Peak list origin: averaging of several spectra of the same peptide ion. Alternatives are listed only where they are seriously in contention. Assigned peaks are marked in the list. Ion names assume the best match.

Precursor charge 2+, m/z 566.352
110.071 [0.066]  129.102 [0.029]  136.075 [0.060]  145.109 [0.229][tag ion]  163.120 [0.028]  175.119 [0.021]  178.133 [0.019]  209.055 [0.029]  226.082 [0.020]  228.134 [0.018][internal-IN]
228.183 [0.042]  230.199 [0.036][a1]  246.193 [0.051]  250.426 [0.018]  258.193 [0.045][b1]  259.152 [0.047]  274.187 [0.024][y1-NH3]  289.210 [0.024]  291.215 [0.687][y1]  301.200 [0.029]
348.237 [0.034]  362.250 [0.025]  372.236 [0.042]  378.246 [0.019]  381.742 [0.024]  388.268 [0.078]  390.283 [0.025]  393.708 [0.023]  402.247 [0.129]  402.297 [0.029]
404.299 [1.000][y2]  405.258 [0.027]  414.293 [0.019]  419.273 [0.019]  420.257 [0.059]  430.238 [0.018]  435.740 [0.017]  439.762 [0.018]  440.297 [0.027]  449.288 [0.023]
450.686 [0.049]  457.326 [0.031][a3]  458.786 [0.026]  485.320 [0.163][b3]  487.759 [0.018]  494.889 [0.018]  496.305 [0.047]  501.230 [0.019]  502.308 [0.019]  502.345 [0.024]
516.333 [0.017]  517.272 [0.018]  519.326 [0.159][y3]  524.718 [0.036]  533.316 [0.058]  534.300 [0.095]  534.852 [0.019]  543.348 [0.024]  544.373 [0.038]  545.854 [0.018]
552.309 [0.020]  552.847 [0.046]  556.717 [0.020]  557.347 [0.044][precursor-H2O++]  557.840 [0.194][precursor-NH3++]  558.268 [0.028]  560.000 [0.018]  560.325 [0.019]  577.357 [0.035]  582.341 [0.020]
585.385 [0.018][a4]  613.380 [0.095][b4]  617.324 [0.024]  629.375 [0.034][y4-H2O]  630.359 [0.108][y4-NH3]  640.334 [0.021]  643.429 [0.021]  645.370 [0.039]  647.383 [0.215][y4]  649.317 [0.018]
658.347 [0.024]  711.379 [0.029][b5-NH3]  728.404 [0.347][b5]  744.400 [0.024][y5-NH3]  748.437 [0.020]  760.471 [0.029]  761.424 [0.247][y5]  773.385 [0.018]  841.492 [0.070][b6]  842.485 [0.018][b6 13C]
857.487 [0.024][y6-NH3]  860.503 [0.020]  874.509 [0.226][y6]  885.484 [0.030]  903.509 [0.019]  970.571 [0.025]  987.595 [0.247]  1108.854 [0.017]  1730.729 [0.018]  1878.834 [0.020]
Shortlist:
1) [+144.1021]-LINQDIK[+144.1021], 0.95
Calculated mass: 1130.6903 Da
Explained intensity: 62%
Backbone bonds with an ion: 6 of 6
Stretches of unproven order: none

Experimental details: The sample was prepared from Plasmodium falciparum. Fragmentation type: HCD.